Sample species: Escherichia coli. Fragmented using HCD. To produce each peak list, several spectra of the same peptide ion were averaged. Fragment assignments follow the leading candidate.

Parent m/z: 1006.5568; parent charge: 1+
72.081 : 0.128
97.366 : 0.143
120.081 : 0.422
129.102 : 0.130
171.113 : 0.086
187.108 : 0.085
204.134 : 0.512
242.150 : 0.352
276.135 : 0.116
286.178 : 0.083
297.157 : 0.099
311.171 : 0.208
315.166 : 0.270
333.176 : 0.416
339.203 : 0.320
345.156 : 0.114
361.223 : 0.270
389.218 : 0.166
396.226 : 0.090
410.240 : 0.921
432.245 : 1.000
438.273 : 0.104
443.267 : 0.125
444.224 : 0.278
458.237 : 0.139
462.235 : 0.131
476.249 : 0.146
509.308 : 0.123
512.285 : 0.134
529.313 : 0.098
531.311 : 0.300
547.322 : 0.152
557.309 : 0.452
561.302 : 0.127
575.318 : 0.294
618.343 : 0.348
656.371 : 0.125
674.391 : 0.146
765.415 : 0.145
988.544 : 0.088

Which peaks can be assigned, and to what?
72.081 V immonium
120.081 F immonium
129.102 y1-H2O
171.113 b2
187.108 int SV
204.134 y2
242.150 b3
276.135 int GAF
286.178 int SVV
315.166 y3-H2O
333.176 y3
361.223 a4
389.218 b4
432.245 y4
458.237 b5-H2O
476.249 b5
531.311 y5
547.322 a6
557.309 b6-H2O
575.318 b6
618.343 y6
656.371 b7-H2O
674.391 b7
765.415 y7
988.544 parent-H2O

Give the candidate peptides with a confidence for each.
LGAFSVVEGK, probability 0.99